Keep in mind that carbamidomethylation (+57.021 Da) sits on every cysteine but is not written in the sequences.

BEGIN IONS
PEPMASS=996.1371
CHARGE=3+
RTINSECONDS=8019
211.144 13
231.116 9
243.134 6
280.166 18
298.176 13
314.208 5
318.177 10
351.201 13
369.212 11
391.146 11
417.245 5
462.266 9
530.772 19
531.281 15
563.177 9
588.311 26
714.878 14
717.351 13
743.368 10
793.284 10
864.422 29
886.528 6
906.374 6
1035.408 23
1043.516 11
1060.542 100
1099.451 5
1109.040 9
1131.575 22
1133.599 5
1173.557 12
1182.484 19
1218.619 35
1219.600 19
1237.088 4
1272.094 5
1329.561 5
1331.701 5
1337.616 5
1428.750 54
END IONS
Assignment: MVCSGEEIEFFAGTPLSAPVFEGNVNGK - very high, 99%
PTMs: only the fixed ones | Elemental formula: C132H200N32O43S2 | Monoisotopic mass: 2985.3888 Da | Mass error: +0.2 ppm | Cleavages seen: 18 of 27 | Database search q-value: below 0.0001 | Protein: Propionyl-CoA carboxylase alpha chain, mitochondrial (NEMVEDRAFT_v1g171935, A7SLP5) | Protein positions: 561-588 | Protein's organism: Nematostella vectensis
Fragment assignments: 211.14 internal PL, 231.12 b2, 243.13 internal EI, 280.17 internal PLS-H2O, 298.18 internal PLS, 318.18 y3, 369.21 internal GTPL, 391.15 b3, 417.25 y4, 530.77 y10++, 531.28 y5, 588.31 y6, 714.88 y14++, 717.35 y7, 793.28 b7, 864.42 y8, 906.37 b8, 1035.41 b9, 1043.52 y10-NH3, 1060.54 y10, 1131.58 y11, 1182.48 b10, 1218.62 y12, 1329.56 b11, 1331.70 y13, 1428.75 y14

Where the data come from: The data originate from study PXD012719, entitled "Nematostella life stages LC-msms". The sample comes from Nematostella vectensis. The study compares proteomes, especially toxin abundances, across life stages of the sea anemone Nematostella vectensis. Unfertilized eggs (4 replicates) were re-run separately from other stages to avoid carry-over of abundant adult toxins, and one adult female sample was re-run for comparability with the earlier dataset. Proteins were proteolysed with trypsin. Which instrument and fragmentation? Q Exactive and HCD.